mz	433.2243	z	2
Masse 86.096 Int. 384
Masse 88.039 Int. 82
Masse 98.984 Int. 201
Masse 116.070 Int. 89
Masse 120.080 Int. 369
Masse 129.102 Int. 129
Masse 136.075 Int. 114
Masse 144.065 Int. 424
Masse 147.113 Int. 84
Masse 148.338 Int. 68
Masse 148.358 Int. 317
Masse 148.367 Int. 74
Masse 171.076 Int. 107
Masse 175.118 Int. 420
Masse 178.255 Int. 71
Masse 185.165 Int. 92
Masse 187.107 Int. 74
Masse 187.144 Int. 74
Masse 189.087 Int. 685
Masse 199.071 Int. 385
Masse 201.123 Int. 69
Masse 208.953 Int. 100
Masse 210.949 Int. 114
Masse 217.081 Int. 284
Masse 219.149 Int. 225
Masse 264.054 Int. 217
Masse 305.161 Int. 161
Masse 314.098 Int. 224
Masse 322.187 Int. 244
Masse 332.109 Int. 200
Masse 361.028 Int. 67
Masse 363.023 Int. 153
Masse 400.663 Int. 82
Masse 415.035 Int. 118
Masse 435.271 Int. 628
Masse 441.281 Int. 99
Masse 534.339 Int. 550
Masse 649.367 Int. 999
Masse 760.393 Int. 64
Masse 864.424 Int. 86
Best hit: DTDVLFR [near certain, 99%]
Molecular formula: C38H60N10O13; Calculated monoisotopic mass: 864.4341 Da; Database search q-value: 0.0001; Precursor neutral mass: 864.434 Da
Matched peaks: 86.096 immonium L/I; 88.039 a1; 120.080 immonium F; 175.118 y1; 189.087 a2; 199.071 b2-H2O; 217.081 b2; 305.161 y2-NH3; 314.098 b3-H2O; 322.187 y2; 332.109 b3; 435.271 y3; 534.339 y4; 649.367 y5

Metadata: Experimental condition: organism: Saccharomyces cerevisiae. Proteolysis: trypsin. Ion dissociation was performed by HCD.